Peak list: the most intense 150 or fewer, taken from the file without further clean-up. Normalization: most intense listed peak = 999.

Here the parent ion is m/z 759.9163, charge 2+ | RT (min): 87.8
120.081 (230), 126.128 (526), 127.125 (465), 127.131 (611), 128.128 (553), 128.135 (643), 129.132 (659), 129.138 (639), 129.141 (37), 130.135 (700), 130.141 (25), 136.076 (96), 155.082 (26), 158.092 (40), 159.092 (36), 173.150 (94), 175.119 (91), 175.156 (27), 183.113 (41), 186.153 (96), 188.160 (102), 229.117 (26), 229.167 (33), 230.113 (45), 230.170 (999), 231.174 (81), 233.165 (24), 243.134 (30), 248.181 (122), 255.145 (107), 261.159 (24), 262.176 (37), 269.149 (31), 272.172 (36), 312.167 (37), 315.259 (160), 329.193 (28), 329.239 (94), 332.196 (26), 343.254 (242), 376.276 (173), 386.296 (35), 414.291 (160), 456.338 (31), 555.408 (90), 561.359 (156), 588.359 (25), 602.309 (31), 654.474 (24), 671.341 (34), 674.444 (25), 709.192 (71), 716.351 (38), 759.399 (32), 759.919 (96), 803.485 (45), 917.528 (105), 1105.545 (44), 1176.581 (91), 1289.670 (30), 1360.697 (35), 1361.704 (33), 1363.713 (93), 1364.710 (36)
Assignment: [TMT6plex]-LAFIENLC[Carbamidomethyl]GPR [firm, 99%]
Modifications: a TMT 6/10/11-plex tag on the N-terminus and carbamidomethylation on C8; Elemental formula: C65[13C]4H112N17[15N]O18S; Calculated mass: 1517.8227 Da; Mass error: -3.1 ppm; Cleavages seen: 9 of 10; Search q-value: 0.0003; Precursor neutral mass: 1517.818 Da
Explained peaks:
175.119: y1
272.172: y2
329.193: y3
602.309: y5
716.351: y6
1105.545: y9
1176.581: y10
343.254: b1
414.291: b2
561.359: b3
674.444: b4
803.485: b5
917.528: b6
158.092: y1-NH3
255.145: y2-NH3
312.167: y3-NH3
315.259: a1
386.296: a2
759.919: p 2+
332.196: int(AFI)
120.081: imm(F)
230.170: tag ion
126.128: reporter ion
127.125: reporter ion
127.131: reporter ion
128.128: reporter ion
128.135: reporter ion
129.132: reporter ion
129.138: reporter ion
129.141: reporter ion
130.135: reporter ion
130.141: reporter ion
231.174: tag ion iso1

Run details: The biological material was derived from Mus musculus. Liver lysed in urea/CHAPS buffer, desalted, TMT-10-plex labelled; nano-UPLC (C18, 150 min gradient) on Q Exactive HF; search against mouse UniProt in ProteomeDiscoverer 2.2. The sample: material: liver. enzyme=trypsin. The spectra were recorded on Q Exactive HF.